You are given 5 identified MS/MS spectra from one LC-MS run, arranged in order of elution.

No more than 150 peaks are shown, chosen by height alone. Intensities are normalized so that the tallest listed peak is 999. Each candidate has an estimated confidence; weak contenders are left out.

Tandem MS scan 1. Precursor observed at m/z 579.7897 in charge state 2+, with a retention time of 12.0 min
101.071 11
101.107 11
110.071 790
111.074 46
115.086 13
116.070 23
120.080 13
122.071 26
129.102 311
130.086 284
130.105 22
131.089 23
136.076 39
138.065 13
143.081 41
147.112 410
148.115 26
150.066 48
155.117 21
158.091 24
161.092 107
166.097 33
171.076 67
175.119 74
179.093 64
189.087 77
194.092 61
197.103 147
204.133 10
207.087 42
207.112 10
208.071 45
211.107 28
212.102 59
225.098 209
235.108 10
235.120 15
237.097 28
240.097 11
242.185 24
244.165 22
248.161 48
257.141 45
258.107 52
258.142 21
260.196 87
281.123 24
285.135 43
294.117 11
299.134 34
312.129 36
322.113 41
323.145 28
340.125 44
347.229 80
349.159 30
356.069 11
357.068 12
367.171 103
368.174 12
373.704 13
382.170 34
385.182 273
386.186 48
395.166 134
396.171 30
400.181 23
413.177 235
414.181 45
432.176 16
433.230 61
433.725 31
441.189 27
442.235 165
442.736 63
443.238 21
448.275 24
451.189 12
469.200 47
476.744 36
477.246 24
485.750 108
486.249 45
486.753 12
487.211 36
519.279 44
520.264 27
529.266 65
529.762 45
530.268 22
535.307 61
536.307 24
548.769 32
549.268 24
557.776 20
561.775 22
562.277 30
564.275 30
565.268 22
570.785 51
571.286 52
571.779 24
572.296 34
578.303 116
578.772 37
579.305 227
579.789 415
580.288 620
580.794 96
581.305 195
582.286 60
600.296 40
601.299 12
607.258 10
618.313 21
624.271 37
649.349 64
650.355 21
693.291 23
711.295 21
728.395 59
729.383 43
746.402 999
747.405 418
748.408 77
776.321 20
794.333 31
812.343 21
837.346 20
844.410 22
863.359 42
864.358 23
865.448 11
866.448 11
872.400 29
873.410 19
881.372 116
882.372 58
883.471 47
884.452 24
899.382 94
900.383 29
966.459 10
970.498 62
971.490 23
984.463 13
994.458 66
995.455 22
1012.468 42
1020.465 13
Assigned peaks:
y1+ +K	147.112
y2+ +L	260.196
y3+ +S	347.229
y4+ +T	448.275
y5+ +S	535.307
y6+ +N	649.349
y7+ +P	746.402
y7++	373.704
y8++ +H	442.235
y9+ +S	970.498
y9++	485.750
y10++ +S	529.266
b2+ +TS	189.087
b4+ +SH	413.177
b6+ +PN	624.271
b8+ +ST	812.343
b9+ +S	899.382
b10+ +L	1012.468
y1-H2O+	129.102
y1-NH3+	130.086
y2-H2O+	242.185
y7-H2O+	728.395
y7-NH3+	729.383
y8-H2O+	865.448
y8-H2O++	433.230
y8-NH3++	433.725
y9-H2O++	476.744
y10-H2O++	520.264
b2-H2O+	171.076
b3-H2O+	258.107
b4-H2O+	395.166
b7-H2O+	693.291
b8-H2O+	794.333
b9-H2O+	881.372
b9-H2O++	441.189
b10-H2O+	994.458
a2+	161.092
a4+	385.182
parent-H2O++	570.785
parent++	579.789
internal SH-CO	197.103
internal SH-H2O	207.087
internal PN	212.102
internal SH	225.098
internal HP	235.120
internal PNS-H2O	281.123
internal SSH-H2O	294.117
internal PNS	299.134
internal SSH	312.129
internal HPN	349.159
internal PNST	400.181
internal PNSTS	487.211
internal PNSTSL	600.296
immonium K	101.107
immonium H	110.071
immonium H iso1	111.074
y1-H2O+ iso1	130.105
y1-NH3+ iso1	131.089
y1+ iso1	148.115
a4+ iso1	386.186
b4-H2O+ iso1	396.171
b4+ iso1	414.181
y8++ iso1	442.736
y8++ iso2	443.238
y9-H2O++ iso1	477.246
y9++ iso1	486.249
y9++ iso2	486.753
y10++ iso1	529.762
y10++ iso2	530.268
y5+ iso1	536.307
parent-H2O++ iso1	571.286
internal PNSTSL iso1	601.299
y6+ iso1	650.355
y7+ iso1	747.405
y7+ iso2	748.408
y8-H2O+ iso1	866.448
b9-H2O+ iso1	882.372
b9+ iso1	900.383
b10-H2O+ iso1	995.455
What it could be: {"TSSHPNSTSLK": "99%"}

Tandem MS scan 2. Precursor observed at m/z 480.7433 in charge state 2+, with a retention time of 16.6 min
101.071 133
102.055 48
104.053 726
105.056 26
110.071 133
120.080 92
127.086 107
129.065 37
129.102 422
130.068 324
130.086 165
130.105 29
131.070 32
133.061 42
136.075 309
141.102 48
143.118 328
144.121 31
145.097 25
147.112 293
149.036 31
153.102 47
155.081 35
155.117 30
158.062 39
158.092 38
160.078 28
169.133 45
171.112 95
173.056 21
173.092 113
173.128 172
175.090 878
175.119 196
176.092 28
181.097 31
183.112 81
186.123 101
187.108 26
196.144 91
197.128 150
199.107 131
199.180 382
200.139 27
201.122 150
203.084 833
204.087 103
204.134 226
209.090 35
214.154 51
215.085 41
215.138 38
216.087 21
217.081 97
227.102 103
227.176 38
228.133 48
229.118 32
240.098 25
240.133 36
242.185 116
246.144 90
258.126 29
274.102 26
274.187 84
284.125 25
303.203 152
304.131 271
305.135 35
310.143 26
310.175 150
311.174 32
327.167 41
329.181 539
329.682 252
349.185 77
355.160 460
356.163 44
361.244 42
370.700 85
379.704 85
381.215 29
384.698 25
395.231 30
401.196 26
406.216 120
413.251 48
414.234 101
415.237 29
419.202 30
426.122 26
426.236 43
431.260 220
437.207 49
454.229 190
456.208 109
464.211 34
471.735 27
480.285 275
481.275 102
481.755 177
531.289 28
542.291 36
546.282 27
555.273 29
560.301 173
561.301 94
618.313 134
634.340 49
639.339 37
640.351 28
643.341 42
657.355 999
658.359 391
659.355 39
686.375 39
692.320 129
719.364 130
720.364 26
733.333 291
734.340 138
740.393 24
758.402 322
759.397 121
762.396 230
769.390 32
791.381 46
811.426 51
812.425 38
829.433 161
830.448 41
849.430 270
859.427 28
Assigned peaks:
y1+ +K	147.112
y2+ +G	204.134
y3+ +V	303.203
y4+ +Q	431.260
y5+ +E	560.301
y6+ +P	657.355
y6++	329.181
y7+ +T	758.402
y7++	379.704
y8+ +A	829.433
b2+ +MA	203.084
b3+ +T	304.131
y1-H2O+	129.102
y1-NH3+	130.086
y2-H2O+	186.123
y2-NH3+	187.108
y4-H2O+	413.251
y4-NH3+	414.234
y5-H2O+	542.291
y6-H2O+	639.339
y7-H2O+	740.393
y7-H2O++	370.700
y8-H2O+	811.426
y8-H2O++	406.216
a2+	175.090
parent-H2O++	471.735
internal AT-CO	145.097
internal AT-H2O	155.081
internal TP-CO	171.112
internal AT	173.092
internal TP-H2O	181.097
internal TP	199.107
internal QV-CO	200.139
internal PE-H2O	209.090
internal PE	227.102
internal QV	228.133
internal PEQ	355.160
internal PEQV	454.229
internal TPEQ	456.208
immonium Q	101.071
immonium E	102.055
immonium M	104.053
immonium M iso1	105.056
y1-H2O+ iso1	130.105
a2+ iso1	176.092
b2+ iso1	204.087
b3+ iso1	305.135
y6++ iso1	329.682
internal PEQ iso1	356.163
y4-NH3+ iso1	415.237
y5+ iso1	561.301
y6+ iso1	658.359
y8-H2O+ iso1	812.425
What it could be: {"MATPEQVGK": "99%"}

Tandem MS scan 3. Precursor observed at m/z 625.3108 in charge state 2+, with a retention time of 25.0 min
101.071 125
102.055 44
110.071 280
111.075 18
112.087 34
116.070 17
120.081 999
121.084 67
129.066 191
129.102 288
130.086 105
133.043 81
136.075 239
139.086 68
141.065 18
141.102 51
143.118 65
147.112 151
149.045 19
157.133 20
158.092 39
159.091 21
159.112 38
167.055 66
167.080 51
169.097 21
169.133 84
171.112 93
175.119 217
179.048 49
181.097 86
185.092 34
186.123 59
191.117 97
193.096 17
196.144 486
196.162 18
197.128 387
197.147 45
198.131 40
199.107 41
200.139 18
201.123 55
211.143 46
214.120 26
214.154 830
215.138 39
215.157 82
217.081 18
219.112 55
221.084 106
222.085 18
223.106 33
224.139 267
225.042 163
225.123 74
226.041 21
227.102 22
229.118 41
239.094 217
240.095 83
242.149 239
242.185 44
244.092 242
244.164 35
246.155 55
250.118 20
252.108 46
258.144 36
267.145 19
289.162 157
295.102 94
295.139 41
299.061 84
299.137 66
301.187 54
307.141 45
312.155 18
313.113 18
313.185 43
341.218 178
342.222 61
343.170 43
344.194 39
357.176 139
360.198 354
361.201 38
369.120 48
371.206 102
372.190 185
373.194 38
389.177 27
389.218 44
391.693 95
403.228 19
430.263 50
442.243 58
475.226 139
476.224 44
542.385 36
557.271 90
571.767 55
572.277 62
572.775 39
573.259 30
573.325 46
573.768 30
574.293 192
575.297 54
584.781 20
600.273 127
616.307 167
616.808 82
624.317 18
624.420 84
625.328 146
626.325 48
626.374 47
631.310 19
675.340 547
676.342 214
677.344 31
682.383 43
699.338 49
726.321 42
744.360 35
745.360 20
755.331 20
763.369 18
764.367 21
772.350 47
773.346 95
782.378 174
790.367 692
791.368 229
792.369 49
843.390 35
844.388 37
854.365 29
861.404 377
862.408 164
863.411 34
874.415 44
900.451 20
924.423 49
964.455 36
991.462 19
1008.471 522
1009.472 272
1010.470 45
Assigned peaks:
y1+ +R	175.119
y2+ +A	246.155
y3+ +N	360.198
y4+ +D	475.226
y5+ +V	574.293
y6+ +T	675.340
y7+ +N(deam)	790.367
y8+ +A	861.404
y9+ +F	1008.471
b2+ +QI	242.149
b3+ +F	389.218
y1-NH3+	158.092
y3-NH3+	343.170
y7-H2O+	772.350
y7-NH3+	773.346
y8-H2O+	843.390
b2-H2O+	224.139
b2-NH3+	225.123
b3-H2O+	371.206
b3-NH3+	372.190
b4-H2O+	442.243
b5-H2O+	557.271
a1+	101.071
a2+	214.154
parent-H2O++	616.307
internal FA-CO	191.117
internal TV	201.123
internal N(deam)T	217.081
internal FA	219.112
immonium R-NH3	112.087
immonium F	120.081
immonium F iso1	121.084
a2+ iso1	215.157
y3+ iso1	361.201
b3-NH3+ iso1	373.194
y5+ iso1	575.297
parent-H2O++ iso1	616.808
y6+ iso1	676.342
y6+ iso2	677.344
y7+ iso1	791.368
y7+ iso2	792.369
y8-H2O+ iso1	844.388
y8+ iso1	862.408
y8+ iso2	863.411
y9+ iso1	1009.472
y9+ iso2	1010.470
What it could be: {"QIFAN(deam)TVDNAR": "99%"}

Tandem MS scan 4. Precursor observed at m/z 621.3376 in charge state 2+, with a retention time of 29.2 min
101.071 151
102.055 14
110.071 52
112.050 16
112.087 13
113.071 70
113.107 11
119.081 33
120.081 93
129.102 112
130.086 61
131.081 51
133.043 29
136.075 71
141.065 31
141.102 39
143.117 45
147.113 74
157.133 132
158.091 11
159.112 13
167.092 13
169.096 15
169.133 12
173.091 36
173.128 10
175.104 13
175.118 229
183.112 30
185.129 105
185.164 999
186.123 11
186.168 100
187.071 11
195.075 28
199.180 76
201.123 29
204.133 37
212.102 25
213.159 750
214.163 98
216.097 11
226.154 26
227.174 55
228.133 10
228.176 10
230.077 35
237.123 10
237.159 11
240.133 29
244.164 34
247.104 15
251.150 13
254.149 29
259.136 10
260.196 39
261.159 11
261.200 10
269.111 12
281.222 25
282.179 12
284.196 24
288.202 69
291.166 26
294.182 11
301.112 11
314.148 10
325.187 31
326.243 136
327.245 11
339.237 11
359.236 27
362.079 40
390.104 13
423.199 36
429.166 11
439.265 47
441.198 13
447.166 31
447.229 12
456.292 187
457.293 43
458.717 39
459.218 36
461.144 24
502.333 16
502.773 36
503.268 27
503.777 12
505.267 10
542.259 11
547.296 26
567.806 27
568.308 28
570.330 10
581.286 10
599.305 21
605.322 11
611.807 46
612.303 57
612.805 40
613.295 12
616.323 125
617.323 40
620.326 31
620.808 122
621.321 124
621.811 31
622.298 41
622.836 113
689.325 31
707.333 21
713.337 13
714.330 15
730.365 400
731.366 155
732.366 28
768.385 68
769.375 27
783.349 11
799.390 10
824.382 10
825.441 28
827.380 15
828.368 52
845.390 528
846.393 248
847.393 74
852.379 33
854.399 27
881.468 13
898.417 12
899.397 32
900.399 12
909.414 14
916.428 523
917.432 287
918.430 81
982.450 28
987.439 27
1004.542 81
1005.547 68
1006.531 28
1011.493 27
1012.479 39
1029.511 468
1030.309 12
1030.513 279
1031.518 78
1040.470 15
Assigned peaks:
y1+ +R	175.118
y2+ +L	288.202
y3+ +A	359.236
y4+ +P	456.292
y5+ +C(cam)	616.323
y6+ +N	730.365
y7+ +N(deam)	845.390
y7++	423.199
y8+ +A	916.428
y8++	458.717
y9+ +L	1029.511
b2+ +VI	213.159
b3+ +L	326.243
y1-NH3+	158.091
y4-NH3+	439.265
y6-NH3+	713.337
y7-NH3+	828.368
y8-NH3+	899.397
y9-NH3+	1012.479
a2+	185.164
internal PA-CO	141.102
internal LA-CO	157.133
internal PA	169.096
internal LA	185.129
internal AN(deam)	187.071
internal IL-CO	199.180
internal IL	227.174
internal N(deam)N	230.077
internal PAL	282.179
internal AN(deam)N	301.112
internal N(deam)NC(cam)	390.104
internal AN(deam)NC(cam)	461.144
immonium R-NH3	112.087
immonium C(cam)	133.043
a2+ iso1	186.168
b2+ iso1	214.163
internal IL iso1	228.176
b3+ iso1	327.245
y4+ iso1	457.293
y8++ iso1	459.218
y5+ iso1	617.323
y6+ iso1	731.366
y6+ iso2	732.366
y7+ iso1	846.393
y7+ iso2	847.393
y8-NH3+ iso1	900.399
y8+ iso1	917.432
y8+ iso2	918.430
y9+ iso1	1030.513
y9+ iso2	1031.518
What it could be: {"VILAN(deam)NC(cam)PALR": "99%"}

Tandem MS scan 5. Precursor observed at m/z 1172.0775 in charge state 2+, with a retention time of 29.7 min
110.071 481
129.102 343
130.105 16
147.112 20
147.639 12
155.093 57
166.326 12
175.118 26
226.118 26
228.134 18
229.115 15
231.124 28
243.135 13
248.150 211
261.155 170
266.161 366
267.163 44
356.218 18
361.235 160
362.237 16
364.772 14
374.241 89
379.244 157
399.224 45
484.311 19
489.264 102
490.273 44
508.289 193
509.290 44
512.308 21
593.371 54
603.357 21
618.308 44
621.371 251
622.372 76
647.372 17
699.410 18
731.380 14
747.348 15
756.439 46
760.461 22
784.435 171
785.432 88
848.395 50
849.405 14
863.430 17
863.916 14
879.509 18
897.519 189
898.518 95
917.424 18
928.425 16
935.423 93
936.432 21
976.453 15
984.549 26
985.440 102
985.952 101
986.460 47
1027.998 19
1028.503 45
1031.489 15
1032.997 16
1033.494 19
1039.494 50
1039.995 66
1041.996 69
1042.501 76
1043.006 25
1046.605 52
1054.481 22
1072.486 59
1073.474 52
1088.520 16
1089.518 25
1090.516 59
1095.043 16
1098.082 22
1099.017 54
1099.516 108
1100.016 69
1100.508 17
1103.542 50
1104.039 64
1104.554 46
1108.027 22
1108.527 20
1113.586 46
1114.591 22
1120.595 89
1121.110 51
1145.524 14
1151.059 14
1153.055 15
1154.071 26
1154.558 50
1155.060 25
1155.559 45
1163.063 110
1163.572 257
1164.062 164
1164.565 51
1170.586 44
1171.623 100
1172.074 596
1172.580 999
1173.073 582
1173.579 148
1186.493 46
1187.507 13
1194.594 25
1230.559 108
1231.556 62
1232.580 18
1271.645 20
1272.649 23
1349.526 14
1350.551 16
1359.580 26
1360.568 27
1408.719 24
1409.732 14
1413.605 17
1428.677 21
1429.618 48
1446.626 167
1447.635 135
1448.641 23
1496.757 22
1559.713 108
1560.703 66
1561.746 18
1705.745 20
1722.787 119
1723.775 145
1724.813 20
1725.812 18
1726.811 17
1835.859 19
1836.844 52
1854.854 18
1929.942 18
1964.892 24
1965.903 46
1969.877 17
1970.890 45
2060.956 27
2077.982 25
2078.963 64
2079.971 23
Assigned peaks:
y1+ +K	147.112
y2+ +N	261.155
y3+ +I	374.241
y4+ +D	489.264
y5+ +E	618.308
y6+ +E	747.348
y7+ +T	848.395
y8+ +S	935.423
y9+ +H	1072.486
y11+ +GT	1230.559
y12+ +E	1359.580
y13+ +S	1446.626
y14+ +I	1559.713
y15+ +Y	1722.787
y16+ +I	1835.859
y17+ +E	1964.892
y18+ +L	2077.982
y18++	1039.494
y19++ +K	1103.542
b2+ +HK	266.161
b3+ +L	379.244
b4+ +E	508.289
b5+ +I	621.371
b6+ +Y	784.435
b7+ +I	897.519
b8+ +S	984.549
b9+ +E	1113.586
b11+ +GT	1271.645
b12+ +H	1408.719
b15++ +STE	863.430
b18++ +EDI	1041.996
b19++ +N	1099.017
y1-H2O+	129.102
y8-H2O+	917.424
y9-H2O+	1054.481
y13-NH3+	1429.618
y15-NH3+	1705.745
y18-NH3+	2060.956
y19-NH3++	1095.043
b2-H2O+	248.150
b3-H2O+	361.235
b5-H2O+	603.357
b7-H2O+	879.509
b17-H2O++	976.453
b18-H2O++	1032.997
b19-NH3++	1090.516
a5+	593.371
a6+	756.439
parent-H2O++	1163.063
parent-NH3++	1163.572
parent++	1172.074
internal IN	228.134
internal DI	229.115
internal LE	243.135
internal LEI	356.218
internal KLEI	484.311
immonium H	110.071
y1-H2O+ iso1	130.105
b2+ iso1	267.163
b3-H2O+ iso1	362.237
b4+ iso1	509.290
b5+ iso1	622.372
b6+ iso1	785.432
y7+ iso1	849.405
b7+ iso1	898.518
y8+ iso1	936.432
b18-H2O++ iso1	1033.494
y18++ iso1	1039.995
b18++ iso1	1042.501
b18++ iso2	1043.006
b19++ iso1	1099.516
b19++ iso2	1100.016
y19++ iso1	1104.039
b9+ iso1	1114.591
parent++ iso1	1172.580
parent++ iso2	1173.073
parent++ iso3	1173.579
y11+ iso1	1231.556
b11+ iso1	1272.649
b12+ iso1	1409.732
y13+ iso1	1447.635
y13+ iso2	1448.641
y14+ iso1	1560.703
y17+ iso1	1965.903
What it could be: {"HKLEIYISEGTHSTEEDINK": "99%"}

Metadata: Source organism: Homo sapiens. Conditions of this sample: run type: fraction series; strain: MHCC97H; material: cells; health: hepatocellular carcinoma; method: Q Exactive, data-dependent LC-MS/MS. Which fragmentation method? HCD.